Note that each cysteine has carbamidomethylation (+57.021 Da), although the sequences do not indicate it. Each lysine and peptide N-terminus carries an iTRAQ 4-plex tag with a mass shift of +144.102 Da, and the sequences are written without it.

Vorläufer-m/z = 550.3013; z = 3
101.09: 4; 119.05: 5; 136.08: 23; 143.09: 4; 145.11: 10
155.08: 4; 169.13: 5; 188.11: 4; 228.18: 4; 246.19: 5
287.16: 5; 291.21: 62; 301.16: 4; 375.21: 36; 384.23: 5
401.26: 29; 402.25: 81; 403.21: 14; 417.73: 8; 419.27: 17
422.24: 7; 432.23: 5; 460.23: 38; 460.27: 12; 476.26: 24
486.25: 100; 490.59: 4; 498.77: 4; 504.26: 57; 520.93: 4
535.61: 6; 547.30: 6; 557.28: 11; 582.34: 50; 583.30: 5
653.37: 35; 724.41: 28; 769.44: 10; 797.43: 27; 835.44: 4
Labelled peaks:
imm(Y) 136.08
intact tag 145.11
y1 291.21
a2 375.21
y2-H2O 401.26
y2-NH3 402.25
b2 403.21
y2 419.27
int(PPVQ) 422.24
a3 476.26
b3-H2O 486.25
b3 504.26
y3 582.34
b4-H2O 583.30
y4 653.37
y5 724.41
a6 769.44
b6 797.43
y6-NH3 835.44
Candidate: E[-18.0106]FTPPVQAAYQK
Confidence: good
Calculated mass: 1647.8864 Da
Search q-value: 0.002
From protein: Hemoglobin subunit beta (HBB, P68871)
Precursor neutral mass: 1647.882 Da
Residues whose order the peaks leave open: E1-F2, P4-V6

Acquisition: The origin of the sample is Homo sapiens. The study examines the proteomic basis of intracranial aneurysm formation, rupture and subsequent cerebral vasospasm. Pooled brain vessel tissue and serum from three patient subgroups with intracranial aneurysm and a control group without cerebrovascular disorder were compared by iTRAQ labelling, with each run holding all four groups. Conditions of this sample: material: brain vessel tissue; groups in itraq mix: control and three intracranial aneurysm subgroups (pooled). Digested with trypsin. The fragmentation method was HCD, and the measurements were made on LTQ Orbitrap.